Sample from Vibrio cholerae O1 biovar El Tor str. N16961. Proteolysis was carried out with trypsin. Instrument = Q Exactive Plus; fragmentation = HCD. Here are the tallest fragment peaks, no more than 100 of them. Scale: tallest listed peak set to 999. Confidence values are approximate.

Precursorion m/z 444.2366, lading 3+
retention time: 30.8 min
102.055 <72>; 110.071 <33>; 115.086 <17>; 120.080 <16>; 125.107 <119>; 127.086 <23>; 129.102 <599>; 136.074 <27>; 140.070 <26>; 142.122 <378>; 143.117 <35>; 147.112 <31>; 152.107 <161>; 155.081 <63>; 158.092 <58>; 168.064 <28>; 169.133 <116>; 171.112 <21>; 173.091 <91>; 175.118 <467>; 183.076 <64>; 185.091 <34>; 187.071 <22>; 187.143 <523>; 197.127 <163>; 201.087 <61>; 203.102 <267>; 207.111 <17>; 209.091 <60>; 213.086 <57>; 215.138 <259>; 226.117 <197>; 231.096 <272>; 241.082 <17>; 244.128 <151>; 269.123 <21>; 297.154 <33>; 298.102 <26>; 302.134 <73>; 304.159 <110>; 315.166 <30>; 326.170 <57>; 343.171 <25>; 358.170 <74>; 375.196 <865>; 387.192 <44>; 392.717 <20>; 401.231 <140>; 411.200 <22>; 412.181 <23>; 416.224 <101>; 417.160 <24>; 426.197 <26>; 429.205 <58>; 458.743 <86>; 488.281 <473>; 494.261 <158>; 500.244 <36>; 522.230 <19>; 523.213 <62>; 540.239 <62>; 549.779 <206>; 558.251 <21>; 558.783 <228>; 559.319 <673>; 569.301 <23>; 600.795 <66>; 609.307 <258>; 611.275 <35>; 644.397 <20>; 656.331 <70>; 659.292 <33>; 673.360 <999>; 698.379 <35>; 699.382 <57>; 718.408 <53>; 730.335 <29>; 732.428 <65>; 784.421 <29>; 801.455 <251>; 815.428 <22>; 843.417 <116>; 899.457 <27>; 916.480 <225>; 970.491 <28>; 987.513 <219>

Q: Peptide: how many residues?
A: The peptide has 12 residues.

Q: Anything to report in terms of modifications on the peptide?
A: No, none.

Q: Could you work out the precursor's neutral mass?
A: With 1.00728 as the proton mass, (m/z − 1.00728) × 3 = 1329.688 Da.

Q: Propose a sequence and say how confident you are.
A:
  LTEADKNAIAER [firm, 99%]

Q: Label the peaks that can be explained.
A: 175.118 is y1, 304.159 is y2, 375.196 is y3, 488.281 is y4, 559.319 is y5, 673.360 is y6, 801.455 is y7, 401.231 is y7²⁺, 916.480 is y8, 458.743 is y8²⁺, 987.513 is y9, 494.261 is y9²⁺, 558.783 is y10²⁺, 609.307 is y11²⁺, 215.138 is b2, 843.417 is b8, 158.092 is y1-NH3, 358.170 is y3-NH3, 656.331 is y6-NH3, 784.421 is y7-NH3, 392.717 is y7-NH3²⁺, 899.457 is y8-NH3, 970.491 is y9-NH3, 549.779 is y10-H2O²⁺, 600.795 is y11-NH3²⁺, 197.127 is b2-H2O, 326.170 is b3-H2O, 187.143 is a2, 815.428 is a8, 173.091 is EA-CO internal, 183.076 is EA-H2O internal, 187.071 is AD internal, 201.087 is EA internal, 203.102 is TE-CO internal, 213.086 is TE-H2O internal, 231.096 is TE internal, 244.128 is DK internal, 302.134 is TEA internal, 315.166 is ADK internal, 417.160 is TEAD internal, 429.205 is ADKN internal, 102.055 is immonium E